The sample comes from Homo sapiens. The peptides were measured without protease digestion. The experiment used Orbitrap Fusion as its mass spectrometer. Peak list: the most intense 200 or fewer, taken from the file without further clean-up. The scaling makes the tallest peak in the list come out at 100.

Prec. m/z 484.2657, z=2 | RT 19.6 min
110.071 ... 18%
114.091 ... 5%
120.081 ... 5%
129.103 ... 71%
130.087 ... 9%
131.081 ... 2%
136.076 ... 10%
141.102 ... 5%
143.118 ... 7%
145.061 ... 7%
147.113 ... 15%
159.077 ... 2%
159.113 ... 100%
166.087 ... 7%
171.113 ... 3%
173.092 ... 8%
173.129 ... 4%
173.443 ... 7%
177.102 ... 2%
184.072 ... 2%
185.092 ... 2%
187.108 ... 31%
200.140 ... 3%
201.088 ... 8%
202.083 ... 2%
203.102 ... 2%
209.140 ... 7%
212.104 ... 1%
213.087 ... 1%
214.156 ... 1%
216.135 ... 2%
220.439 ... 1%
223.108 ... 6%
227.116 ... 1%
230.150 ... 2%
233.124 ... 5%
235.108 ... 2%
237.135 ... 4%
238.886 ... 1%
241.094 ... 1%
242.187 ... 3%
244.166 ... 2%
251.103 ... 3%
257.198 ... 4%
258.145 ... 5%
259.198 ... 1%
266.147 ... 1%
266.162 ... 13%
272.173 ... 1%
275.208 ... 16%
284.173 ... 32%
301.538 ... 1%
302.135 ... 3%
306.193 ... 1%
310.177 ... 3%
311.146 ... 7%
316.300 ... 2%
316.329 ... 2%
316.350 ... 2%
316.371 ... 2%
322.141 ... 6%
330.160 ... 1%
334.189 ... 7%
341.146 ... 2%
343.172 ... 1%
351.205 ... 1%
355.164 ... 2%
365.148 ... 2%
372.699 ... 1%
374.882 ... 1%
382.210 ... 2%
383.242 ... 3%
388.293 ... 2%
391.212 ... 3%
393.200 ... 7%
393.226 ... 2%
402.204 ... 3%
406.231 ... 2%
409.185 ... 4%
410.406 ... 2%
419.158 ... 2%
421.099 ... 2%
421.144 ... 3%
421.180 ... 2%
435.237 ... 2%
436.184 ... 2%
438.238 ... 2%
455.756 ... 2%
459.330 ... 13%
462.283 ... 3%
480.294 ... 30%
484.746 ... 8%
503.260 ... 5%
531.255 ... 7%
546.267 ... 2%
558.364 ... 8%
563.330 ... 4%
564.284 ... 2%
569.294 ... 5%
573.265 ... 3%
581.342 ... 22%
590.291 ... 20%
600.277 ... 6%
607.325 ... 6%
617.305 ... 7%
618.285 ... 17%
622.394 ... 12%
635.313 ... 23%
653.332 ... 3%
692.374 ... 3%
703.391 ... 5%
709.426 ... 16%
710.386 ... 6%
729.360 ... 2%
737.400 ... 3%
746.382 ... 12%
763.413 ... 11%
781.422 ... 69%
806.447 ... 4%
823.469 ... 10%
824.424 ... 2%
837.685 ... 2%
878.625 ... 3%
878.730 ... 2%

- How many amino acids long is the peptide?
  Peptide length = 9 residues.

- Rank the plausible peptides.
  SVAETPVHK (confident, 99%)

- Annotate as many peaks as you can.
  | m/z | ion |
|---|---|
| 159.113 | a2 |
| 129.103 | y1-H2O |
| 781.422 | y7 |
| 284.173 | y2 |
| 187.108 | b2 |
| 480.294 | y4 |
| 581.342 | y5 |
| 110.071 | imm. H |
| 147.113 | y1 |
| 266.162 | y2-H2O |
| 763.413 | y7-H2O |
| 130.087 | y1-NH3 |
| 201.088 | int. AE |
| 173.092 | int. AE-CO |
| 143.118 | int. VA-CO |
| 209.140 | int. VH-CO |
| 334.189 | int. PVH |
| 710.386 | y6 |
| 258.145 | b3 |
| 563.330 | y5-H2O |
| 237.135 | int. VH |
| 383.242 | y3 |
| 171.113 | int. VA |
| 402.204 | b8-H2O²⁺ |
| 391.212 | y7²⁺ |
| 692.374 | y6-H2O |
| 302.135 | int. AET |
| 462.283 | y4-H2O |
| 435.237 | int. TPVH |
| 230.150 | a3 |
| 382.210 | y7-H2O²⁺ |